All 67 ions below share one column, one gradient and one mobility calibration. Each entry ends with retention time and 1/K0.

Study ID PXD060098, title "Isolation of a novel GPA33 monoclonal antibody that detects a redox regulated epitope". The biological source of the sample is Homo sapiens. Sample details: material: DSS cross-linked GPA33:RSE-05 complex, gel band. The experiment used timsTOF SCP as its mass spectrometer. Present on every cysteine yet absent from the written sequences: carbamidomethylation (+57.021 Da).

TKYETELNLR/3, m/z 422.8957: 31.9 min, 1/K0 0.763
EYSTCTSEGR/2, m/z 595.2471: 13.8 min, 1/K0 0.887
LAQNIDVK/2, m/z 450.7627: 25.8 min, 1/K0 0.792
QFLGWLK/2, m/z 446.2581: 57.1 min, 1/K0 0.804
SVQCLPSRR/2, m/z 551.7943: 18.3 min, 1/K0 0.875
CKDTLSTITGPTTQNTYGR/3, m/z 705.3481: 35.2 min, 1/K0 0.890
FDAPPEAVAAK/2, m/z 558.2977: 32.0 min, 1/K0 0.885
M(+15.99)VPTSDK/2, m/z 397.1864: 11.6 min, 1/K0 0.742
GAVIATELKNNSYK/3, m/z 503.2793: 32.2 min, 1/K0 0.789
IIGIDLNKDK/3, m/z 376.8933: 36.3 min, 1/K0 0.731
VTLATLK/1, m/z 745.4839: 33.8 min, 1/K0 1.299
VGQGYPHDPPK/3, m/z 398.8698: 18.8 min, 1/K0 0.739
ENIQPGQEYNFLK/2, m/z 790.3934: 46.3 min, 1/K0 1.012
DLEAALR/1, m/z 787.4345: 34.5 min, 1/K0 1.321
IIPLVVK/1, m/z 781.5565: 45.6 min, 1/K0 1.340
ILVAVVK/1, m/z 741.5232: 38.2 min, 1/K0 1.286
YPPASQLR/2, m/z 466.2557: 24.4 min, 1/K0 0.818
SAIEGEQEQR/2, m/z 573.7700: 14.7 min, 1/K0 0.856
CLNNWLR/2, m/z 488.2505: 42.2 min, 1/K0 0.833
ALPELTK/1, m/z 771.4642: 32.4 min, 1/K0 1.312
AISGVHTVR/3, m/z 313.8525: 18.7 min, 1/K0 0.721
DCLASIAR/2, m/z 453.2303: 31.4 min, 1/K0 0.814
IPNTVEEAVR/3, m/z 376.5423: 15.5 min, 1/K0 0.724
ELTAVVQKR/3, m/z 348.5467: 23.5 min, 1/K0 0.722
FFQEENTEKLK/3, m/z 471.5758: 30.0 min, 1/K0 0.769
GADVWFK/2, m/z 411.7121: 40.4 min, 1/K0 0.747
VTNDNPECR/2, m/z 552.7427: 12.2 min, 1/K0 0.830
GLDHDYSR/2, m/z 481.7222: 15.3 min, 1/K0 0.831
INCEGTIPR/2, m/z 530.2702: 25.3 min, 1/K0 0.843
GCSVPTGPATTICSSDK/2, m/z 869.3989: 32.8 min, 1/K0 1.068
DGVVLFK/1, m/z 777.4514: 43.1 min, 1/K0 1.318
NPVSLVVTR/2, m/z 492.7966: 38.1 min, 1/K0 0.836
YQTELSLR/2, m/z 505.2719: 34.7 min, 1/K0 0.850
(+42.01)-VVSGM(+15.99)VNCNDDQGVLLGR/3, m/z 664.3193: 35.2 min, 1/K0 0.881
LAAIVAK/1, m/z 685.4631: 27.2 min, 1/K0 1.244
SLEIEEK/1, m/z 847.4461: 25.3 min, 1/K0 1.344
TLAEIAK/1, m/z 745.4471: 26.0 min, 1/K0 1.300
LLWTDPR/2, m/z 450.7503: 42.1 min, 1/K0 0.831
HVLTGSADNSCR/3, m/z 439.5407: 14.5 min, 1/K0 0.788
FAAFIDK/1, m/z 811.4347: 38.7 min, 1/K0 1.350
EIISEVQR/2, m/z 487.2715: 37.0 min, 1/K0 0.820
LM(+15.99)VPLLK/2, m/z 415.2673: 50.4 min, 1/K0 0.839
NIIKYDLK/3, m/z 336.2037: 33.3 min, 1/K0 0.720
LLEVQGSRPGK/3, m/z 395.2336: 24.7 min, 1/K0 0.735
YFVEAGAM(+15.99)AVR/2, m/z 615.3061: 37.2 min, 1/K0 0.897
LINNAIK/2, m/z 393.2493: 25.2 min, 1/K0 0.784
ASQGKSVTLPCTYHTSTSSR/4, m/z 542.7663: 27.4 min, 1/K0 0.869
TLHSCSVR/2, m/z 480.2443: 12.3 min, 1/K0 0.818
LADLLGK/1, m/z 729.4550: 36.8 min, 1/K0 1.296
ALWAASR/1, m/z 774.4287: 30.9 min, 1/K0 1.302
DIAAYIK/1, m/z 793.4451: 38.7 min, 1/K0 1.313
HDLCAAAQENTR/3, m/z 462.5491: 18.3 min, 1/K0 0.793
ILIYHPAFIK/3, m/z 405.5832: 50.4 min, 1/K0 0.796
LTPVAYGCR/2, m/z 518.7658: 28.7 min, 1/K0 0.836
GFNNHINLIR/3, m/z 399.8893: 38.1 min, 1/K0 0.753
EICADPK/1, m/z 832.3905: 16.1 min, 1/K0 1.337
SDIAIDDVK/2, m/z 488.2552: 32.1 min, 1/K0 0.830
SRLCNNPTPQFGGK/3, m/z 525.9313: 27.6 min, 1/K0 0.750
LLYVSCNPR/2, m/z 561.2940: 34.7 min, 1/K0 0.871
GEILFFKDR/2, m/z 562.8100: 47.5 min, 1/K0 0.898
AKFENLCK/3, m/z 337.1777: 21.5 min, 1/K0 0.713
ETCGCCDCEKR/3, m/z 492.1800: 5.7 min, 1/K0 0.756
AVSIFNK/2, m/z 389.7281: 33.6 min, 1/K0 0.741
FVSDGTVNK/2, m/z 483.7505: 23.4 min, 1/K0 0.807
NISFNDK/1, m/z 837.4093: 25.6 min, 1/K0 1.339
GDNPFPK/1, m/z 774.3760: 24.8 min, 1/K0 1.285
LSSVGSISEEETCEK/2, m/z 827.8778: 31.0 min, 1/K0 1.048